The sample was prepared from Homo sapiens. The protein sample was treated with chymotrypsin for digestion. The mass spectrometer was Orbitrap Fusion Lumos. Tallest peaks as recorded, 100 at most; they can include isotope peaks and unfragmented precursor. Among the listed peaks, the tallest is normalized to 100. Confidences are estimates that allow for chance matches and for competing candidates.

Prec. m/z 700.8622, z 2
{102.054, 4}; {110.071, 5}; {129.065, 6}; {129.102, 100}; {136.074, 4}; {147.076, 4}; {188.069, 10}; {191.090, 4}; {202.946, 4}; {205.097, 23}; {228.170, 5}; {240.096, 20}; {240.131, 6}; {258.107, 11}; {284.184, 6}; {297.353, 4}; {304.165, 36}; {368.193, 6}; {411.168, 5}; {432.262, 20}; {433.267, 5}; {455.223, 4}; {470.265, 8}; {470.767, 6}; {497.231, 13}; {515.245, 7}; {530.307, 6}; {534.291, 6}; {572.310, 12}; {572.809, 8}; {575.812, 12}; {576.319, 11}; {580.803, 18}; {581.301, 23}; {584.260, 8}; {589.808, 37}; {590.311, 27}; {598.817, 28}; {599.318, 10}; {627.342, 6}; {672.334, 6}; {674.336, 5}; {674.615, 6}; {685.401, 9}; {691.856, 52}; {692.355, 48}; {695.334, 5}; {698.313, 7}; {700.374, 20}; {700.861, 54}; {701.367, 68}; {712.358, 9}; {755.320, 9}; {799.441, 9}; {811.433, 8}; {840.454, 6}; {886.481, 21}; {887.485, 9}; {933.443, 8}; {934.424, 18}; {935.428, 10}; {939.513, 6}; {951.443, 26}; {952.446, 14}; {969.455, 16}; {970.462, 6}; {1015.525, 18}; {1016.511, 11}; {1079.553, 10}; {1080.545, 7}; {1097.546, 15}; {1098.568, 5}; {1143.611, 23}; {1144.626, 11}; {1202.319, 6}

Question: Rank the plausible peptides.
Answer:
- EQKESNGPVKVW - 0.99

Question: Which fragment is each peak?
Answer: a1 102.05; y1 205.10; internal-VK 228.17; b2-H2O 240.10; b2 258.11; y2 304.17; b3-H2O 368.19; y3 432.26; y3 isotope 433.27; b4-H2O 497.23; b4 515.25; y10++ 572.31; y10++ isotope 572.81; b5-H2O 584.26; b11-H2O++ 589.81; b11-H2O++ isotope 590.31; b11++ 598.82; b11++ isotope 599.32; y11-H2O++ 627.34; y6 685.40; precursor-H2O++ 691.86; precursor-H2O++ isotope 692.36; b6-H2O 698.31; precursor++ 700.86; precursor++ isotope 701.37; b7-H2O 755.32; y7 799.44; y8 886.48; y8 isotope 887.49; b9-H2O 951.44; b9-H2O isotope 952.45; b9 969.46; b9 isotope 970.46; y9 1015.53; b10-H2O 1079.55; b10 1097.55; y10 1143.61

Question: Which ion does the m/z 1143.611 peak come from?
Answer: The identity of the m/z 1143.611 peak is y10: the last 10 residues (KESNGPVKVW), charge 1+.